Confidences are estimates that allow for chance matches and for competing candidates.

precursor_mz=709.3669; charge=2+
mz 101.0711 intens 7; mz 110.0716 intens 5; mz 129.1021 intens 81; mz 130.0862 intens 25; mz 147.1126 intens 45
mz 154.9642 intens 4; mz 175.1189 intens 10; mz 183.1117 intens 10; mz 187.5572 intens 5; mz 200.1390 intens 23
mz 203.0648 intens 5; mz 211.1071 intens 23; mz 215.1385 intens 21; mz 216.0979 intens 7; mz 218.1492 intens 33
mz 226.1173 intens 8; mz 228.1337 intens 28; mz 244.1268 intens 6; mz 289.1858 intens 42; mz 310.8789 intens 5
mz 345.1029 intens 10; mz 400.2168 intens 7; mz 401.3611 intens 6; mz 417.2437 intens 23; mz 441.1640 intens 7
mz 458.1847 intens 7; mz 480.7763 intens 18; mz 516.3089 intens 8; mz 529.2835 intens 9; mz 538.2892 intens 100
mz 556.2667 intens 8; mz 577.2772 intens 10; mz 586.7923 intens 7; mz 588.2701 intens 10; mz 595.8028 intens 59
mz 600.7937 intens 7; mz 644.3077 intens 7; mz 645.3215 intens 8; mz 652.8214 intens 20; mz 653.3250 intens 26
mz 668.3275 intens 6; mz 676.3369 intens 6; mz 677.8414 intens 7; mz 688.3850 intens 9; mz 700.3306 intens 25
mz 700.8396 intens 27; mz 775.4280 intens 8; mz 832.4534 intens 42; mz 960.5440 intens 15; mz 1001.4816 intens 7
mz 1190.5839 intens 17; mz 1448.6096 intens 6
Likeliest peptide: LNN(deam)DKGSTAVQAAK
Posterior probability: 98%
Could also be: none
PTMs: deamidation on N3
Formula: C58H100N18O23
Calculated mass: 1416.7209 Da
Error: -1.1 ppm
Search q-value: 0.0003
Source protein: Phosphate carrier protein, mitochondrial (TRIADDRAFT_63189, B3RI93)
Neutral mass: 1416.719 Da
Stretches of unproven order: S7-A9
Peak identities: Imm-Q (101.0711); y1-H2O (129.1021); y1-NH3 (130.0862); y1 (147.1126); a2 (200.1390); b2-NH3 (211.1071); y2 (218.1492); b2 (228.1337); int. DK (244.1268); y3 (289.1858); int. NN(deam)D (345.1029); y4-NH3 (400.2168); y4 (417.2437); b4-NH3 (441.1640); b4 (458.1847); y10++ (480.7763); y5 (516.3089); y11-H2O++ (529.2835); y11++ (538.2892); b11-H2O++ (556.2667); y12-H2O++ (586.7923); y12++ (595.8028); b12++ (600.7937); y13-NH3++ (644.3077); y13++ (652.8214); y13++ isotope (653.3250); y8 (775.4280); y9 (832.4534); y10 (960.5440); b10 (1001.4816)

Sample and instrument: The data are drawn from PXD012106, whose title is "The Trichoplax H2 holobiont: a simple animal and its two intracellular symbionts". Organism(s): Trichoplax sp. H2. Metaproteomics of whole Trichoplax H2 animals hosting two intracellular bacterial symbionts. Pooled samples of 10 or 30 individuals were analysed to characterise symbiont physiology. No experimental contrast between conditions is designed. Conditions of this sample: material: whole animals. Digestion protease: trypsin. For these measurements the instrument was Q Exactive and fragmentation was done by HCD.